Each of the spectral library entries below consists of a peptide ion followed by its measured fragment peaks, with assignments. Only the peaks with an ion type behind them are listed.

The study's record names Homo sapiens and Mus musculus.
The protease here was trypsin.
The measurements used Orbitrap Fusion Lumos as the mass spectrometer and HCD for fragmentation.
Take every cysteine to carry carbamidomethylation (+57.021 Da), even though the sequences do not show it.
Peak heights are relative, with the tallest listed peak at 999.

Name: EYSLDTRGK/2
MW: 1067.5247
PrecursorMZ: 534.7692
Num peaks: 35
147.113 16 y1
173.129 68 int. SL-CO
201.124 28 int. SL
204.135 25 y2
251.103 13 int. YS
265.119 568 a2
275.103 97 b2-H2O
293.114 126 b2
316.151 31 int. SLD
345.201 71 y6²⁺
360.236 28 y3
362.135 160 b3-H2O
379.712 39 y7-H2O²⁺
380.146 46 b3
388.717 227 y7²⁺
443.273 17 y4-H2O
444.257 15 y4-NH3
461.284 421 y4
470.249 124 y8²⁺
475.218 18 b4-H2O
525.765 999 p-H2O²⁺
558.300 53 y5-H2O
559.284 31 y5-NH3
576.310 540 y5
590.247 12 b5-H2O
671.385 17 y6-H2O
689.394 293 y6
758.415 50 y7-H2O
759.400 24 y7-NH3
776.426 896 y7
847.393 20 b7-H2O
865.404 11 b7
904.415 17 b8-H2O
922.425 37 b8
939.488 47 y8
Posterior probability: 0.99

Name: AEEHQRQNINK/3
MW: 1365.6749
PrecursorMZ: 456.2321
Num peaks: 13
147.113 289 y1
173.092 999 a2
201.087 594 b2
244.129 196 y2-NH3
261.156 381 y2
450.754 313 y7²⁺
497.229 399 b8²⁺
519.283 659 y8²⁺
553.773 313 b9²⁺
583.804 750 y9²⁺
610.792 252 b10²⁺
648.326 323 y10²⁺
900.499 186 y7
Posterior probability: 0.99